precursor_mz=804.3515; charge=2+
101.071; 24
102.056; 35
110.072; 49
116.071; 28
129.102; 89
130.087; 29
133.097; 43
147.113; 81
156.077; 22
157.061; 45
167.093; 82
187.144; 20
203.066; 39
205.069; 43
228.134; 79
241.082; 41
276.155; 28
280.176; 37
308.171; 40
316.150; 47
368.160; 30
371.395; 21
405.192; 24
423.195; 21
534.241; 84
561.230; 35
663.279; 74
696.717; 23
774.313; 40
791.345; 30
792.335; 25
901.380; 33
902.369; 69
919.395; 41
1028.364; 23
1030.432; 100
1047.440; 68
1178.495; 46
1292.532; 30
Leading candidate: SDLNMQQQEEEEK (0.99)
Modified residues: none
Explained intensity: 66%
Organism: Homo sapiens
Measured neutral mass: 1606.688 Da
Fragment ions:
* 147.11 = y1 +K
* 276.16 = y2 +E
* 405.19 = y3 +E
* 534.24 = y4 +E
* 663.28 = y5 +E
* 791.35 = y6 +Q
* 919.40 = y7 +Q
* 1047.44 = y8 +Q
* 1178.50 = y9 +M
* 1292.53 = y10 +N
* 203.07 = b2 +SD
* 316.15 = b3 +L
* 561.23 = b5 +NM
* 129.10 = y1-H2O
* 130.09 = y1-NH3
* 774.31 = y6-NH3
* 901.38 = y7-H2O
* 902.37 = y7-NH3
* 1030.43 = y8-NH3
* 228.13 = int. LN
* 101.07 = Imm-Q
* 102.06 = Imm-E

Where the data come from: Sampled organism(s): Homo sapiens. Recorded for this sample: material: breast tumour tissue (FFPE) spiked with super-SILAC mix. Enzymatic digestion was performed using trypsin. Fragmentation = HCD.